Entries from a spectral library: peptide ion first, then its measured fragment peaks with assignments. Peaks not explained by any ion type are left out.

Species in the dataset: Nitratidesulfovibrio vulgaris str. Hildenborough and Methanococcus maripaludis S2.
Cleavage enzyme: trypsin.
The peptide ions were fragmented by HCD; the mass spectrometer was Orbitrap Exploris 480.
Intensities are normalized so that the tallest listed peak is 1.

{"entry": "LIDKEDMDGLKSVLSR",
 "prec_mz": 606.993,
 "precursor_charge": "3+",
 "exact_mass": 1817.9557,
 "ms2": [[104.053,1.000,"Imm-M"],[199.181,0.552,"a2"],[345.221,0.159,"y6²⁺"],[430.271,0.194,"y8²⁺"],[531.603,0.140,"y14³⁺"],[553.307,0.137,"y10²⁺"],[561.339,0.537,"y5"],[569.297,0.133,"y15³⁺"],[675.341,0.213,"y12²⁺"],[689.433,0.261,"y6"],[739.389,0.312,"y13²⁺"],[796.902,0.878,"y14²⁺"],[853.446,0.134,"y15²⁺"]]}
Certainty: very high